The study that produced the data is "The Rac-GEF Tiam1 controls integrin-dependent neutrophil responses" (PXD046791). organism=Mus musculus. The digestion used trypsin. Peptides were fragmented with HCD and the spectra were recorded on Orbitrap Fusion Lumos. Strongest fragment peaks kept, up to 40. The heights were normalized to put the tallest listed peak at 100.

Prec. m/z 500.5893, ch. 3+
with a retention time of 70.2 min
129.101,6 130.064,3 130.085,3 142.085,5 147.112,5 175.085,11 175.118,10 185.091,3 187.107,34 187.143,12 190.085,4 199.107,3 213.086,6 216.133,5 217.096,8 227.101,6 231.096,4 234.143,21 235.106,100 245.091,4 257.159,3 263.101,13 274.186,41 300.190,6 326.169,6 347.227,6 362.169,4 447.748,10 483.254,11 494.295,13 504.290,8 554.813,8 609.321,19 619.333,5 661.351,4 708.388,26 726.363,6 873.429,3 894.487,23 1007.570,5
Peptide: DFETLK(cm)VDFLSK
Confidence: likely, 75%
Assignments: y1 (147.112), y2 (234.143), y3 (347.227), y4 (494.295), y5 (609.321), y6 (708.388), y7 (894.487), y7²⁺ (447.748), y8 (1007.570), y8²⁺ (504.290), y9²⁺ (554.813), y10²⁺ (619.333), b2 (263.101), y1-H2O (129.101), y1-NH3 (130.085), y2-H2O (216.133), b2-H2O (245.091), b7-H2O (873.429), a2 (235.106), int(ET-H2O) (213.086), int(ET) (231.096), int(LK(cm)) (300.190), int(VDF) (362.169)